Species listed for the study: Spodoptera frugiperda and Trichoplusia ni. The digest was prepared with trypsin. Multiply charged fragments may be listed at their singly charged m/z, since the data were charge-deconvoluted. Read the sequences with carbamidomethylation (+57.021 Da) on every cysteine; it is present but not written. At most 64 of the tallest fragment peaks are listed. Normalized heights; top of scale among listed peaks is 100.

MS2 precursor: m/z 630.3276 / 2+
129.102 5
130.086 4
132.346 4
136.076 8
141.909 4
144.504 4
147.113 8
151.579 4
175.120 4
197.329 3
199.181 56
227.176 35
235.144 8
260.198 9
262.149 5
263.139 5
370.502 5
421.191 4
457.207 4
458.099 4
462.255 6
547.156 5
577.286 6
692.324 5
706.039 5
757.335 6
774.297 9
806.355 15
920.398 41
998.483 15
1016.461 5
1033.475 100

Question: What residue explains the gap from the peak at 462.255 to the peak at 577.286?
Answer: The peaks are 115.031 apart, matching aspartate (D) with residue mass 115.027.

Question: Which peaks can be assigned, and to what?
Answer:
y1 +K	147.113
y2 +L	260.198
y4 +SD	462.255
y5 +D	577.286
y7 +ND	806.355
y8 +N	920.398
y9 +L	1033.475
b2 +II	227.176
y1-18	129.102
y1-17	130.086
y9-17	1016.461
a2	199.181
int(LNND)	457.207

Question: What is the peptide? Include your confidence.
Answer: IILNNDDSDLK (99%)

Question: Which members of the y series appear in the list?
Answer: y1, y2, y4, y5, y7, y8 and y9.

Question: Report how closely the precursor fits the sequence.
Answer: By calculation the m/z is 630.3275, which means an error of +0.1 ppm.